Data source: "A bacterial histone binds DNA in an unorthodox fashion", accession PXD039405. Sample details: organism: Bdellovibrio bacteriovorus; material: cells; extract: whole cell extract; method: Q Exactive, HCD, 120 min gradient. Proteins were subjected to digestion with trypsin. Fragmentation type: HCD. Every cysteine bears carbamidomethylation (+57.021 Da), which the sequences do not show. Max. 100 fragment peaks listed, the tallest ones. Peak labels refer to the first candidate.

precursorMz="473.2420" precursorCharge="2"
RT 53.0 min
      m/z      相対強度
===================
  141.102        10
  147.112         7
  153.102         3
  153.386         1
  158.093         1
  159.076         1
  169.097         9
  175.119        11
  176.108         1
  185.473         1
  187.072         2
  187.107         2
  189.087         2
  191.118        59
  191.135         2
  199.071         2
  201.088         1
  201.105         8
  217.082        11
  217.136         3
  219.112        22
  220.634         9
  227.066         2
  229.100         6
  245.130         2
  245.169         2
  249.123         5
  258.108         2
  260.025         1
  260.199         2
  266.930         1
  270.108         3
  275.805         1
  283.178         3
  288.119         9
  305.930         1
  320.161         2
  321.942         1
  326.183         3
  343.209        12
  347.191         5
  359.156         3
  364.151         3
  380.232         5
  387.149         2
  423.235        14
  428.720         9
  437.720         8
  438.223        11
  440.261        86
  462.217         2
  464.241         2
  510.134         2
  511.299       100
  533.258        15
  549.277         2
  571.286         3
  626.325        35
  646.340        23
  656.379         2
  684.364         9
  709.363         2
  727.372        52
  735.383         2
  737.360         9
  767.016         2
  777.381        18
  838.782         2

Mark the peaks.
175.119: y1+, 343.209: y3+, 440.261: y4+, 220.634: y4++, 511.299: y5+, 626.325: y6+, 727.372: y7+, 437.720: y8++, 219.112: b2+, 320.161: b3+, 158.093: y1-NH3+, 326.183: y3-NH3+, 423.235: y4-NH3+, 709.363: y7-H2O+, 428.720: y8-H2O++, 201.105: b2-H2O+, 191.118: a2+, 464.241: precursor-H2O++, 141.102: internal AP-CO, 159.076: internal DA-CO, 169.097: internal AP, 187.072: internal DA, 189.087: internal TD-CO, 199.071: internal TD-H2O, 217.082: internal TD, 249.123: internal FT, 270.108: internal TDA-H2O, 288.119: internal TDA, 364.151: internal FTD

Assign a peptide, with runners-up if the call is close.
AFTDAPPAR [confident, 99%]

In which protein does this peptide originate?
Reactive intermediate/imine deaminase (B9G79_10200, A0A1Z3N910, Bdellovibrio bacteriovorus), residues 95 to 103.

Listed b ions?
b2 and b3.

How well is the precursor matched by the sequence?
Compared with the calculated m/z (473.2431), the error amounts to -2.3 ppm.

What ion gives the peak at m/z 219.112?
At m/z 219.112: b2+, corresponding to the first 2 residues (AF), charge 1+.